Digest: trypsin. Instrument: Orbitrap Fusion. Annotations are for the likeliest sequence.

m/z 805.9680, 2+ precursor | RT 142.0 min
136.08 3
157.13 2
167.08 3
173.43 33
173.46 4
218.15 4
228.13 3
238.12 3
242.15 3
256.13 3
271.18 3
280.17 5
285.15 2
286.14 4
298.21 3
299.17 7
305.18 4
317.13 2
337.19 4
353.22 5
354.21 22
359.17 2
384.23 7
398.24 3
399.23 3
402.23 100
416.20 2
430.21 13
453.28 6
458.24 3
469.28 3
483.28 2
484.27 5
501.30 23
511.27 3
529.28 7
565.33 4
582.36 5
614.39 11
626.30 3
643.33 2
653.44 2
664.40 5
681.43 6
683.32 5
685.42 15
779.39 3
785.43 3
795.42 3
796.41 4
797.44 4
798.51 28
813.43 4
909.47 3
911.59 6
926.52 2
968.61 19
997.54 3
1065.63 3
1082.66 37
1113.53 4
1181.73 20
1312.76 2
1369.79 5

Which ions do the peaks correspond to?
218.15 = y2 +AK, 305.18 = y3 +S, 402.23 = y4 +P, 501.30 = y5 +V, 614.39 = y6 +L, 685.42 = y7 +A, 798.51 = y8 +L, 911.59 = y9 +I, 968.61 = y10 +G, 1082.66 = y11 +N, 1181.73 = y12 +V, 1312.76 = y13 +M, 1369.79 = y14 +G, 242.15 = b3 +AGL, 299.17 = b4 +G, 430.21 = b5 +M, 529.28 = b6 +V, 813.43 = b9 +NGI, 926.52 = b10 +L, 997.54 = b11 +A, 384.23 = y4-H2O, 1065.63 = y11-NH3, 582.36 = y12-H2O^2+, 511.27 = b6-H2O, 626.30 = b7-NH3, 683.32 = b8-NH3, 795.42 = b9-H2O, 796.41 = b9-NH3, 271.18 = a4, 785.43 = a9, 228.13 = internal GLG, 238.12 = internal PSA-H2O, 256.13 = internal PSA, 285.15 = internal NGI, 298.21 = internal ILA, 359.17 = internal GLGM, 398.24 = internal NGIL

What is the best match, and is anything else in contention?
- AGLGMVNGILALVPSAK (0.99)

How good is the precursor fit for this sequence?
The deviation from the calculated m/z of 805.9686 is -0.7 ppm.

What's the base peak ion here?
m/z 402.23: y4, the last 4 residues (PSAK), charge 1+.

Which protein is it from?
Uracil phosphoribosyltransferase (upp, A0A3E2VGU3, Enterocloster citroniae), residues 80 to 96; number of other genes with the same peptide: 1.

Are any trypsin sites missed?
Zero missed sites.